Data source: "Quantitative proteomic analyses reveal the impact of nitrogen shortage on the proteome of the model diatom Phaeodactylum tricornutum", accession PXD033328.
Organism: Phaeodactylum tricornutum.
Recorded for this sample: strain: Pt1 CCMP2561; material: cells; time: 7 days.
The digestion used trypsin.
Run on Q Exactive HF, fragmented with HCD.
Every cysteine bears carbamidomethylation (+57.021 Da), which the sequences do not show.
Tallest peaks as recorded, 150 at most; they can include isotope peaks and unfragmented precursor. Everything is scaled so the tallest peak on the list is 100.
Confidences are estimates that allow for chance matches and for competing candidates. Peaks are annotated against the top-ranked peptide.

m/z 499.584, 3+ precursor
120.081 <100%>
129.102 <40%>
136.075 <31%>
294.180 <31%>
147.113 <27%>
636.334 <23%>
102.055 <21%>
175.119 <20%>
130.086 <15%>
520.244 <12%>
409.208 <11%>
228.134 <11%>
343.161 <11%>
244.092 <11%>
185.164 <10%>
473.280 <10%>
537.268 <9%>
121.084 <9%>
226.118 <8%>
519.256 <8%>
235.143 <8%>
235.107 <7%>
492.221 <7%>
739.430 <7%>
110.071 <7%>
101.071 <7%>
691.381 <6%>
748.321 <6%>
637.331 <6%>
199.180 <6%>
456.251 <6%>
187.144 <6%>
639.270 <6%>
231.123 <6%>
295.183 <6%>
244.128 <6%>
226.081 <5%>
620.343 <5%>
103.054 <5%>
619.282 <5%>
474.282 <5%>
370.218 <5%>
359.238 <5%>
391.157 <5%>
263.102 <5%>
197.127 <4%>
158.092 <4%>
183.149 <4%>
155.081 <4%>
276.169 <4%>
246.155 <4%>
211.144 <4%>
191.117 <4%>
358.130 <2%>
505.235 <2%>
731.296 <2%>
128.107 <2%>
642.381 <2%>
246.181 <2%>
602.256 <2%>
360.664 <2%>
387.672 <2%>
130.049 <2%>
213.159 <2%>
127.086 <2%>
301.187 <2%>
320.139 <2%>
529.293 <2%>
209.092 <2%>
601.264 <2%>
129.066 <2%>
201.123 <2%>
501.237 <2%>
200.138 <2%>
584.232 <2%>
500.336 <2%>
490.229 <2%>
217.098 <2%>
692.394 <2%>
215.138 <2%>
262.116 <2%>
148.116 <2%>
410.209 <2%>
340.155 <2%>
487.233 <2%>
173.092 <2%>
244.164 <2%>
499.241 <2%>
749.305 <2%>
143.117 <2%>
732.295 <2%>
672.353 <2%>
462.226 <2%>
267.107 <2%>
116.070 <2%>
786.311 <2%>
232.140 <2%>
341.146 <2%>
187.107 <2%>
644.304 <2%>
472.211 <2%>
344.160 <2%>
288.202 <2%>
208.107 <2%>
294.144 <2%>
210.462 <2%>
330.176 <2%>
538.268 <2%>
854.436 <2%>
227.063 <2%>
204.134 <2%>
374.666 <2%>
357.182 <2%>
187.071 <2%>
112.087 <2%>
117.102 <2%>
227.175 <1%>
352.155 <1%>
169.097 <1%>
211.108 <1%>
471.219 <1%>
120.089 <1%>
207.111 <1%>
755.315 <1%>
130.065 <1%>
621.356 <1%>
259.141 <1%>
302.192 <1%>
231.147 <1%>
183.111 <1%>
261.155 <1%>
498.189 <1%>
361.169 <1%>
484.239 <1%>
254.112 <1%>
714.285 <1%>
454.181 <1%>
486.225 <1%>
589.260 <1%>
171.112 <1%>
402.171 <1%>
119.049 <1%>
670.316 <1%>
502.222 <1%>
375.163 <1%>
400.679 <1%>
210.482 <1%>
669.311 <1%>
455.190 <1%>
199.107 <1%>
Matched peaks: imm Q (101.07); imm E (102.06); imm F (120.08); imm F 13C (121.08); y1-H2O (129.10); y1-NH3 (130.09); y1 (147.11); y1 13C (148.12); int IV-CO (185.16); int VQ-CO (200.14); int IV (213.16); int NE-H2O (226.08); int VQ (228.13); a2 (235.11); int NE (244.09); int DK (244.13); b2 (263.10); y2-H2O (276.17); y2 (294.18); y2 13C (295.18); int VQD (343.16); b6++ (374.67); int QDF (391.16); y3 (409.21); y3 13C (410.21); int NNEI (471.22); int DKNN (472.21); b4-H2O (487.23); int VQDF (490.23); b4 (505.24); y4-H2O (519.26); y4-NH3 (520.24); y4 (537.27); y4 13C (538.27); b5-NH3 (602.26); b5 (619.28); y5 (636.33); y5 13C (637.33); b6-NH3 (731.30); b6-NH3 13C (732.30); b6 (748.32)
Likeliest peptide: FDKNNEIVQDFK (99%)
PTMs: none | Theoretical neutral mass: 1495.7307 Da | Share of listed intensity explained: 57% | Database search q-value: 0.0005 | Stretches of unproven order: F1-D2, K3-N4